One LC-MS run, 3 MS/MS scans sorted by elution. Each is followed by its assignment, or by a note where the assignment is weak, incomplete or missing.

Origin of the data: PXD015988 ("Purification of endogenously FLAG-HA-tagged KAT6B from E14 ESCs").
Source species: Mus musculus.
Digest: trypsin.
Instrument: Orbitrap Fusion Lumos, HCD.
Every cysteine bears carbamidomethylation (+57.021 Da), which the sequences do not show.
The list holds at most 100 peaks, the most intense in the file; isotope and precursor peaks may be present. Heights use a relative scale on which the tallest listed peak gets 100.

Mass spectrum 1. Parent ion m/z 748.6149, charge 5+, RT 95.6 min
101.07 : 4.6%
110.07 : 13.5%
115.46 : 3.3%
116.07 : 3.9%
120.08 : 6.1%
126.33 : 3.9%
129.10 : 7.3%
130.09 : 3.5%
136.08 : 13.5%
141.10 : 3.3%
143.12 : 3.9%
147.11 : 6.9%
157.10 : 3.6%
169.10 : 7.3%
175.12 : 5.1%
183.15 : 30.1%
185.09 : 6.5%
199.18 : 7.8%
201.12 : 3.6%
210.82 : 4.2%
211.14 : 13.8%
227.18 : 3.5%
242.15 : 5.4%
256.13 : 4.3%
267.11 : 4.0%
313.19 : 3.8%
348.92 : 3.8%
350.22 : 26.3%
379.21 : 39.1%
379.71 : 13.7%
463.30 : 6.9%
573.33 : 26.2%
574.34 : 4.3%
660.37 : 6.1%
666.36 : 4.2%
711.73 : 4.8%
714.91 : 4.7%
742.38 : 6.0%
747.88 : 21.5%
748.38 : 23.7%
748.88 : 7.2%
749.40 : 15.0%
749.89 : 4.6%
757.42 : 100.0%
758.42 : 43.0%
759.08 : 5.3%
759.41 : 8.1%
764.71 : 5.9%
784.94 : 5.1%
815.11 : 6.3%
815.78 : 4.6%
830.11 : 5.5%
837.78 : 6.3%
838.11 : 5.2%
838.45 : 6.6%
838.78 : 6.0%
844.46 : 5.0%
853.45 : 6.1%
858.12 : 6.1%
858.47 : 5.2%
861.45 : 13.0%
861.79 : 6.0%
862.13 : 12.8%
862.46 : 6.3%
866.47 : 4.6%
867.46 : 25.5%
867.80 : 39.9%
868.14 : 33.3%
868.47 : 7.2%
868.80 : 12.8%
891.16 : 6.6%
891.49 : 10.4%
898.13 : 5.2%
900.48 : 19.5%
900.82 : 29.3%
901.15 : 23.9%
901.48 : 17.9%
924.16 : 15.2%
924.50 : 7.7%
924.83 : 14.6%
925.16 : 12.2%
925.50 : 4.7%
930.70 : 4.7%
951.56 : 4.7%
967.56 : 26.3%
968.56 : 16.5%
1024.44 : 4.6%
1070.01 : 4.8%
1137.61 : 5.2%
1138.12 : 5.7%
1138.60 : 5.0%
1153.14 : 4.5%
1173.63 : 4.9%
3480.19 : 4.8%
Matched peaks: 147.11: y1 +K | 573.33: y5 | 660.37: y6 +S | 757.42: y7 +P | 379.21: y7++ | 967.56: y9 +PI | 350.22: b3 +LVH | 463.30: b4 +I | 784.94: b14++ | 1137.61: b20++ | 867.46: b24+++ | 900.48: b25+++ +V | 924.16: b26+++ +A | 129.10: y1-H2O | 130.09: y1-NH3 | 141.10: internal-PA-CO | 157.10: internal-PS-CO | 169.10: internal-PA | 183.15: internal-LP-CO | 185.09: internal-PS | 199.18: internal-LL-CO | 211.14: internal-LP | 227.18: internal-LL | 242.15: internal-AVA | 256.13: internal-PAS | 110.07: immonium H | 120.08: immonium F | 136.08: immonium Y | 379.71: y7++ M+1 | 574.34: y5 M+1 | 758.42: y7 M+1 | 867.80: b24+++ M+1 | 868.14: b24+++ M+2 | 900.82: b25+++ M+1 | 901.15: b25+++ M+2 | 901.48: b25+++ M+3 | 924.50: b26+++ M+1 | 924.83: b26+++ M+2 | 925.16: b26+++ M+3 | 968.56: y9 M+1
Peptide candidates:
1. LVHINTTALLEHPEYKGPFLPASAVAPIPSPSNKK via the M+2 peak (0.90)
PTMs: none
Precursor neutral mass: 3738.038 Da (M+2 peak)

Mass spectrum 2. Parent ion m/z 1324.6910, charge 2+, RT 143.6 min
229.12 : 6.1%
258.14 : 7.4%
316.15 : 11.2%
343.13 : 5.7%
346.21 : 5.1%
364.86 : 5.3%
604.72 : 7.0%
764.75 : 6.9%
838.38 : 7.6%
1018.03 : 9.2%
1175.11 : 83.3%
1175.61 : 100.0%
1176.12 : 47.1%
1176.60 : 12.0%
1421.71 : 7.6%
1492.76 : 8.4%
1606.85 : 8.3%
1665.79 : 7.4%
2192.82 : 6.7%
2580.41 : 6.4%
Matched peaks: 1421.71: b12 | 1492.76: b13 +A | 258.14: y2-H2O
Peptide candidates:
1. TFVTYTVYVSM[+15.9949]IALERPDLREK via the M+1 peak (0.55)
2. something unlisted (0.45)
Precursor neutral mass: 2647.367 Da (M+1 peak)

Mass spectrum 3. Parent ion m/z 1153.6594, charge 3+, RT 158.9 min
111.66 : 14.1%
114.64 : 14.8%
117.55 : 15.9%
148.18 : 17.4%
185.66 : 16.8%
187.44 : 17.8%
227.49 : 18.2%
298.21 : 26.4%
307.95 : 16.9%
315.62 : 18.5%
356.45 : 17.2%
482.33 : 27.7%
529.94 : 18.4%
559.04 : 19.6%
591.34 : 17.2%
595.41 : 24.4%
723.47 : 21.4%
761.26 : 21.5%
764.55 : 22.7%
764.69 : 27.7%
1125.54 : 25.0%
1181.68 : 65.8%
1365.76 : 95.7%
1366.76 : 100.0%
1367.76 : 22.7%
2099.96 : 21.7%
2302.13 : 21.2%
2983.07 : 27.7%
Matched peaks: 1181.68: y12 | 591.34: y12++ | 1365.76: y14 +PS | 298.21: b3 +ALL | 482.33: b5 +LA | 595.41: b6 +L | 723.47: b7 +Q | 1366.76: y14 M+1 | 1367.76: y14 M+2
Peptide candidates:
1. ALLLALQPFGPCLQETLLLPSPGSAPSQIALLK via the M+2 peak (0.60)
2. something unlisted (0.40)
Precursor neutral mass: 3457.956 Da (M+2 peak)